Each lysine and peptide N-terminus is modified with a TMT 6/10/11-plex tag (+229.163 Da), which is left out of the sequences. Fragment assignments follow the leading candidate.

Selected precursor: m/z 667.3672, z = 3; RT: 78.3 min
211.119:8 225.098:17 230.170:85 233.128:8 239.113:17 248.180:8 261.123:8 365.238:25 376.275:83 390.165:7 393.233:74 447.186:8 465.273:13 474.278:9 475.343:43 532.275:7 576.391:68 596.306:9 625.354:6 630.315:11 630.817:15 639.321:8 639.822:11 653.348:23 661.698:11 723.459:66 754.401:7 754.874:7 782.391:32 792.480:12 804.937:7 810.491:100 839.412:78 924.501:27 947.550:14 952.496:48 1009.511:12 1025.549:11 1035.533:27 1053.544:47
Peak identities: 376.275 [y1] | 475.343 [y2] | 576.391 [y3] | 723.459 [y4] | 810.491 [y5] | 947.550 [y6] | 474.278 [y6^2] | 393.233 [b1] | 653.348 [b3] | 782.391 [b4] | 839.412 [b5] | 952.496 [b6] | 1053.544 [b7] | 639.321 [b9^2] | 792.480 [y5-H2O] | 465.273 [y6-H2O^2] | 1035.533 [b7-H2O] | 630.315 [b9-H2O^2] | 365.238 [a1] | 625.354 [a3] | 754.401 [a4] | 924.501 [a6] | 1025.549 [a7] | 661.698 [p-NH3^3] | 211.119 [int. TH-CO] | 225.098 [int. HS] | 233.128 [int. PY-CO] | 239.113 [int. TH] | 261.123 [int. PY] | 390.165 [int. PYE] | 447.186 [int. PYEG] | 230.170 [cleaved tag] | 630.817 [b9-H2O^2 13C] | 639.822 [b9^2 13C]
Proposed peptide: YPYEGLTHSFTVK (high)
Monoisotopic mass: 1999.0821 Da | Mass error: -1.1 ppm | Share of listed intensity explained: 95% | Bond coverage: 11 of 12 | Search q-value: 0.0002 | Protein's organism: Drosophila melanogaster

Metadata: Sample from Drosophila melanogaster. Enzyme: trypsin. The spectra come from Orbitrap Fusion, and fragmentation was by HCD.